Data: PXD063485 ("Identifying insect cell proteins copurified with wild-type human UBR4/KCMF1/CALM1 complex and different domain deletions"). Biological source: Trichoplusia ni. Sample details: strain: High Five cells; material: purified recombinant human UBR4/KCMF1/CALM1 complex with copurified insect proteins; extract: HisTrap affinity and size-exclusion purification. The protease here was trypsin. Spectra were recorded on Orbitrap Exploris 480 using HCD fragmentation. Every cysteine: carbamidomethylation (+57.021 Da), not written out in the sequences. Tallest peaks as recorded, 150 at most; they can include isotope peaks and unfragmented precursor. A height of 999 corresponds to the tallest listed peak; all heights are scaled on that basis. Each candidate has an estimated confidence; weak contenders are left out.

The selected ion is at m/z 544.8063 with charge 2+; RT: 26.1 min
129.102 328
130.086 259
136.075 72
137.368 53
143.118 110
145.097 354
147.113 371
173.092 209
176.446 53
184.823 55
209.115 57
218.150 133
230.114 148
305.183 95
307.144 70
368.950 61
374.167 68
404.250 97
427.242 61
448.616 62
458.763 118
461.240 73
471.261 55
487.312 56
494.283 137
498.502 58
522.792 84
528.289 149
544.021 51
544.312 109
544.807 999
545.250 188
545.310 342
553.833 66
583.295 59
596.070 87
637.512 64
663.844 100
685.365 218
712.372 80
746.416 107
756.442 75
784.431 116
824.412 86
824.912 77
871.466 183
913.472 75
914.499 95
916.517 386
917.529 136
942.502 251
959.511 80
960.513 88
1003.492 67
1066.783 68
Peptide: TAGLARDVSAK (99%)
Modifications: none; Chemical formula: C45H81N15O16; Theoretical neutral mass: 1087.5986 Da; Intensity explained: 64%; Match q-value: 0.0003; Organism: Trichoplusia ni; Residues whose order the peaks leave open: A5-D7
Marked peaks:
ion	m/z
y1-H2O	129.102
y1-NH3	130.086
a2	145.097
y1	147.113
b2	173.092
y2	218.150
b3	230.114
y3	305.183
y4	404.250
y9++	458.763
y10++	494.283
p++	544.807
p++ isotope	545.310
b7	685.365
y7	746.416
a8	756.442
b8	784.431
b9	871.466
y9	916.517
b10	942.502